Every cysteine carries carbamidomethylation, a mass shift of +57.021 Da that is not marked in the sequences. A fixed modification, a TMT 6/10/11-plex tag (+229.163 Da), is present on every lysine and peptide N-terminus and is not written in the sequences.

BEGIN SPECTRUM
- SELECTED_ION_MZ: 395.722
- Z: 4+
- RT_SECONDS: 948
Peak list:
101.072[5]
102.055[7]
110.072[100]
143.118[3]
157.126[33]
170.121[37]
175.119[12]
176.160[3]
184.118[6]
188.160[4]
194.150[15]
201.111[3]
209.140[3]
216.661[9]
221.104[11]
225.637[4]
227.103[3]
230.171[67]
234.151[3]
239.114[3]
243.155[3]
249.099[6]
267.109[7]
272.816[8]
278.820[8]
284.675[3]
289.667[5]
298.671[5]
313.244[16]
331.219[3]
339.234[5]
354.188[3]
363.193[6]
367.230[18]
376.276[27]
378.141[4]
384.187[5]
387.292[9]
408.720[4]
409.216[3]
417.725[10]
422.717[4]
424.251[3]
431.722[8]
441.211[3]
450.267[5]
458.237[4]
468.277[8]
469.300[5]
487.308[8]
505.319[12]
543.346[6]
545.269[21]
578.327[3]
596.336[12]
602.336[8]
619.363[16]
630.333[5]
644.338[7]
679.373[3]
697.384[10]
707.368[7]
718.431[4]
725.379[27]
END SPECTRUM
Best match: HTQEHVNEK
Chance of being right: 0.99
Modifications: only the fixed ones; Matched intensity: 60%; Backbone bonds with an ion: 8 of 8; Source protein: Calpastatin (Cast, P51125); Residues: 22-30
Peaks accounted for: immonium H = 110.072; intact tag = 230.171; y1 = 376.276; b4 = 725.379; b1 = 367.230; y3 = 619.363; y2 = 505.319; b3 = 596.336; a4 = 697.384; y2-H2O = 487.308; b2 = 468.277; b5^2 = 431.722; y3-NH3 = 602.336; b4-H2O = 707.368; internal EH = 267.109; immonium E = 102.055; b1^2 = 184.118; internal EH-H2O = 249.099; b4^2 = 363.193; a1 = 339.234; b3-H2O^2 = 289.667; immonium Q = 101.072; b2-H2O = 450.267; b3^2 = 298.671; b5-H2O^2 = 422.717; y4 = 718.431; b2-H2O^2 = 225.637; b3-H2O = 578.327; internal EH-CO = 239.114; b4-H2O^2 = 354.188

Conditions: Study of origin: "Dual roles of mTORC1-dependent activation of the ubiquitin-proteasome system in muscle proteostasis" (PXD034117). Taxonomy: Mus musculus. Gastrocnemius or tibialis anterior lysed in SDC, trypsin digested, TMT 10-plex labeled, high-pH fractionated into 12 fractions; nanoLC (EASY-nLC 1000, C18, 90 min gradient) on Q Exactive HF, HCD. Recorded for this sample: material: skeletal muscle. Protein cleavage by trypsin. Analysis was carried out on Q Exactive HF.